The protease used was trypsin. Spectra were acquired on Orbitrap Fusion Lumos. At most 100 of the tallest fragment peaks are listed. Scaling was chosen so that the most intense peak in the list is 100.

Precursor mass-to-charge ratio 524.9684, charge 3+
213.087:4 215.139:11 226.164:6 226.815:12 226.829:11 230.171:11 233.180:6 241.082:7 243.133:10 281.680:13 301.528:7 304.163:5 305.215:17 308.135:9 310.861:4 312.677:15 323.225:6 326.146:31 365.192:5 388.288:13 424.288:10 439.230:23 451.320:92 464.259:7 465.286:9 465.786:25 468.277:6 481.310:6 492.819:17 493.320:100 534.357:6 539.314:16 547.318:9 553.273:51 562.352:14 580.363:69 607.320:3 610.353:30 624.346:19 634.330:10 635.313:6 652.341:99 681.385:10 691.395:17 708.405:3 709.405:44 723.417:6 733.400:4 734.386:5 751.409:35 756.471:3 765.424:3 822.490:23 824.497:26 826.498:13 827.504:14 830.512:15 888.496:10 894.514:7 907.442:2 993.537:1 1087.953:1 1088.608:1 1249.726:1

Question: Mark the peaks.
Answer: 451.320 [y1 +K(+304.21)] | 226.164 [y1++] | 580.363 [y2 +E] | 709.405 [y3 +E] | 822.490 [y4 +L] | 326.146 [b3 +TSH] | 439.230 [b4 +I] | 553.273 [b5 +N] | 652.341 [b6 +V] | 751.409 [b7 +V] | 993.537 [b9 +LE] | 562.352 [y2-H2O] | 281.680 [y2-H2O++] | 691.395 [y3-H2O] | 308.135 [b3-H2O] | 634.330 [b6-H2O] | 635.313 [b6-NH3] | 733.400 [b7-H2O] | 734.386 [b7-NH3] | 624.346 [a6] | 723.417 [a7] | 215.139 [int LE-CO] | 243.133 [int LE] | 365.192 [int HIN] | 464.259 [int HINV] | 305.215 [tag ion]

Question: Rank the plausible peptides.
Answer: TSHINVVLEEK(+304.21)
How sure: 0.99